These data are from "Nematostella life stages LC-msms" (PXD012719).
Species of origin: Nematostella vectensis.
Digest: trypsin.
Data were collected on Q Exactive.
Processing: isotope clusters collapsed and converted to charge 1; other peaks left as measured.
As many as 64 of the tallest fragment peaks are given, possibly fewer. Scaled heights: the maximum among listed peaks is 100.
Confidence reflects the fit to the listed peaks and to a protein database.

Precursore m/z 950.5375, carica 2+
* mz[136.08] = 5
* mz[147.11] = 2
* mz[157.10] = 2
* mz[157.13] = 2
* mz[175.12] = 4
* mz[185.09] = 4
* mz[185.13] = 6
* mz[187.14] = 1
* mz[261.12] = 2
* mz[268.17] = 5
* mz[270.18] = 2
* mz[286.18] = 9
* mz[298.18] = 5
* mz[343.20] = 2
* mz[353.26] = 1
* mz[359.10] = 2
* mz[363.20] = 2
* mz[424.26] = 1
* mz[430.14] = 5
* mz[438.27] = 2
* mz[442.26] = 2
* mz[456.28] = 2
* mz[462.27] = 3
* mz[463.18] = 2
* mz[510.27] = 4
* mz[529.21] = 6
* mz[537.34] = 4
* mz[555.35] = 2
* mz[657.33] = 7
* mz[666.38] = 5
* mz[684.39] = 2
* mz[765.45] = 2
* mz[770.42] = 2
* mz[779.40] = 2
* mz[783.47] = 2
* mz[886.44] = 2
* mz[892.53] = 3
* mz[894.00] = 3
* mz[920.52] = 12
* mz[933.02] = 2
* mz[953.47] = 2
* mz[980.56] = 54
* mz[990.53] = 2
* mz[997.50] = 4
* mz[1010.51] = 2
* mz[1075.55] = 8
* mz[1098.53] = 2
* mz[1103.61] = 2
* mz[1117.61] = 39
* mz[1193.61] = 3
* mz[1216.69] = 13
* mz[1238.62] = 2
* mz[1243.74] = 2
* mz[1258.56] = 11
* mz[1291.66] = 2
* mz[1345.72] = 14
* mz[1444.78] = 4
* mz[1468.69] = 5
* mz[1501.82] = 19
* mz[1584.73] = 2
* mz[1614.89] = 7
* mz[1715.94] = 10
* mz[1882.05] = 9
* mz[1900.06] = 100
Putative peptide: IATLGVEVHPLIFFTSR, 99%
PTMs: none
Precursor mass error: -0.7 ppm
Bond coverage: 14 of 16
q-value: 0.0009
Source protein: GTP-binding nuclear protein (NEMVEDRAFT_v1g170199, A7SG05)
Species: Nematostella vectensis
Observed mass: 1899.060 Da
Termini: one end was not made by the enzyme
Residues whose order the peaks leave open: P10-L11, T15-S16
Ion assignments: 157.10 (int. GV) | 157.13 (a2) | 175.12 (y1) | 185.13 (b2) | 268.17 (b3-H2O) | 270.18 (int. LGV) | 286.18 (b3) | 343.20 (int. ATLG) | 363.20 (y3) | 438.27 (b5-H2O) | 456.28 (b5) | 510.27 (y4) | 537.34 (b6-H2O) | 555.35 (b6) | 657.33 (y5) | 666.38 (b7-H2O) | 684.39 (b7) | 765.45 (b8-H2O) | 770.42 (y6) | 783.47 (b8) | 892.53 (a9) | 894.00 (y16^2) | 920.52 (b9) | 980.56 (y8) | 1117.61 (y9) | 1216.69 (y10) | 1243.74 (b12) | 1345.72 (y11) | 1444.78 (y12) | 1501.82 (y13) | 1614.89 (y14) | 1715.94 (y15) | 1900.06 (precursor)